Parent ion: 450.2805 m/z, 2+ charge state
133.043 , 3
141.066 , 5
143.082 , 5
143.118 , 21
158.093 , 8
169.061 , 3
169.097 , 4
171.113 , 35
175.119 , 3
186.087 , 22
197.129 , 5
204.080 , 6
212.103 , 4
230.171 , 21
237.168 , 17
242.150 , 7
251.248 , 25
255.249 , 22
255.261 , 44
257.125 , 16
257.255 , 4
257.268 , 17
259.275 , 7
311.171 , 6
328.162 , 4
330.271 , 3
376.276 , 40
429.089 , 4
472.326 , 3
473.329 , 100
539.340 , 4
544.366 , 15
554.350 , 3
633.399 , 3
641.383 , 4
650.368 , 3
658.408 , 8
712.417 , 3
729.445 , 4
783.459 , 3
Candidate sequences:
* VAANAPK[+229.1629] [0.99]
PTMs: a TMT 6/10/11-plex tag on K7; Error: +2.8 ppm; Share of listed intensity explained: 62%; Cleavages seen: 5 of 6; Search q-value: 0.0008
Peak labels: 376.276 = y1+ +K[+229.1629], 473.329 = y2+ +P, 544.366 = y3+ +A, 658.408 = y4+ +N, 729.445 = y5+ +A, 171.113 = b2+ +VA, 242.150 = b3+ +A, 641.383 = y4-NH3+, 712.417 = y5-NH3+, 783.459 = y6-NH3+, 143.118 = a2+, 143.082 = internal AA, 158.093 = internal AN-CO, 169.097 = internal AP, 186.087 = internal AN, 257.125 = internal AAN, 328.162 = internal AANA, 230.171 = intact tag

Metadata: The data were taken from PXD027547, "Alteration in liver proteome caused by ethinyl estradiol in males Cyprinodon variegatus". The biological material was derived from Cyprinodon variegatus. Sample details: run type: fraction series; material: liver; sex: male; TMT mix: 5 ethinyl estradiol 100 ng/L pools and 5 solvent control (DMSO) pools; time: 7 days exposure. Enzyme: trypsin. Which instrument? LTQ Orbitrap Elite.